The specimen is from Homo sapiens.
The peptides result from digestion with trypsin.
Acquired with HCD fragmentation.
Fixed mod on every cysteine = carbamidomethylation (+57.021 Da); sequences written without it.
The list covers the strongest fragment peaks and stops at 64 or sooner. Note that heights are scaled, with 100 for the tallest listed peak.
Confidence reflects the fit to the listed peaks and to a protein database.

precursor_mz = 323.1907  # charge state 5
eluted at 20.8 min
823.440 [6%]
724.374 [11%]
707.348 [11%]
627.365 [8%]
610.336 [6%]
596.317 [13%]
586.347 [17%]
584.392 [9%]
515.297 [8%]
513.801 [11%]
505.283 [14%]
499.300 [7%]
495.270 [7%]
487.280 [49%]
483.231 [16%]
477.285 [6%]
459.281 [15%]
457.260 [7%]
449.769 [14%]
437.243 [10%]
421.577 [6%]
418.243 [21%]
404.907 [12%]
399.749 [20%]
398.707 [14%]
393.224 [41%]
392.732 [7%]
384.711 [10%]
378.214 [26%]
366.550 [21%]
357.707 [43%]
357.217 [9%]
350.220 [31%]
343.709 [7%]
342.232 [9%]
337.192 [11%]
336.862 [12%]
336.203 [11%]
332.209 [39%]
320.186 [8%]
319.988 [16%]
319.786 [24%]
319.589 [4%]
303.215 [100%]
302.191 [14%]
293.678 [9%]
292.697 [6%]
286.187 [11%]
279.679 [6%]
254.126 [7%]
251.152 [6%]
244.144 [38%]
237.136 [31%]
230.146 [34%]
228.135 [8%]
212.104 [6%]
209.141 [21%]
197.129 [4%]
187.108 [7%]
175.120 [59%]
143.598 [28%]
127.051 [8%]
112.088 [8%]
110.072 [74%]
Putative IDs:
- HVLHVQLNRPN[Deamidated]KR [99%]
Molecular formula: C70H118N26O18; Error: +3.3 ppm; Intensity explained: 71%; From protein: Delta(3,5)-Delta(2,4)-dienoyl-CoA isomerase, mitochondrial (ECH1, Q13011)
What each peak is:
  175.120 y1
  303.215 y2
  418.243 y3
  515.297 y4
  336.203 y5^2
  393.224 y6^2
  449.769 y7^2
  513.801 y8^2
  421.577 y10^3
  237.136 b2
  350.220 b3
  487.280 b4
  244.144 b4^2
  586.347 b5
  293.678 b5^2
  357.707 b6^2
  366.550 b9^3
  437.243 b11^3
  286.187 y2-17
  143.598 y2-17^2
  384.711 y6-17^2
  505.283 y8-17^2
  332.209 b3-18
  209.141 a2
  319.589 precursor-18^5
  319.786 precursor-17^5
  228.135 internal-VQ
  251.152 internal-LH
  483.231 internal-NRPN[Deamidated]
  110.072 imm(H)
  112.088 imm(R-17)
  319.988 precursor-17^5 iso1
  320.186 precursor-17^5 iso2